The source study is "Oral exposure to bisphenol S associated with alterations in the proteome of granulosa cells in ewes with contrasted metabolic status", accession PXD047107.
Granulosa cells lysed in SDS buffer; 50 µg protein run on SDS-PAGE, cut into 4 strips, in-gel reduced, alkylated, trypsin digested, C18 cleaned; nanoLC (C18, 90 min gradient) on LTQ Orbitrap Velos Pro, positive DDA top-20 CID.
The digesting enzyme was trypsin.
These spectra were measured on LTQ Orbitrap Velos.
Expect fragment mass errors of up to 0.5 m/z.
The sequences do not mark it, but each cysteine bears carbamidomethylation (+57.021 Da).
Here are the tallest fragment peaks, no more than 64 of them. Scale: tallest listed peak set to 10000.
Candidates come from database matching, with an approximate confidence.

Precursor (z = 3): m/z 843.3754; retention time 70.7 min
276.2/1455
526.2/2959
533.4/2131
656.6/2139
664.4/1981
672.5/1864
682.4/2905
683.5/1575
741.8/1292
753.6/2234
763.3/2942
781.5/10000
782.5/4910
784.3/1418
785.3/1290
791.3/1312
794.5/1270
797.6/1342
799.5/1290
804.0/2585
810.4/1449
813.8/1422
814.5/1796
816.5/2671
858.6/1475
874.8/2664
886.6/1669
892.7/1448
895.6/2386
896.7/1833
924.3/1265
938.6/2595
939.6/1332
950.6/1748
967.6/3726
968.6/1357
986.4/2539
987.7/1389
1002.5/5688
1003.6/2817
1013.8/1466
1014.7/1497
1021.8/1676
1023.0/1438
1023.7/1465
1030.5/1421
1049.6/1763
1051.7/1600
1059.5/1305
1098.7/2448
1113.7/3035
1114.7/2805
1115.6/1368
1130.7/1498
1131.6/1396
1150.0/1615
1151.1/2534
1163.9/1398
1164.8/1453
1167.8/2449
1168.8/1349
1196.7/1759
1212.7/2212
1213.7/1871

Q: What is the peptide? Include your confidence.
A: HGTDDGVVWMNWQGSWYSM(+15.99)KK (highly likely, 90%); HGTDDGVVWM(+15.99)NWQGSWYSMKK (less likely, 5%)

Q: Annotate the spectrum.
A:
526.2	b5
664.4	b7-H2O
672.5	y5
682.4	b7
683.5	b7 M+1
781.5	b8 or y12^2+
858.6	y6
874.8	y13^2+
924.3	y14^2+
967.6	b9
968.6	b9 M+1
1002.5	y8 or y16^2+
1059.5	y17^2+
1098.7	b10
1113.7	y9-NH3
1130.7	y9
1167.8	y19^2+
1212.7	b11
1213.7	b11 M+1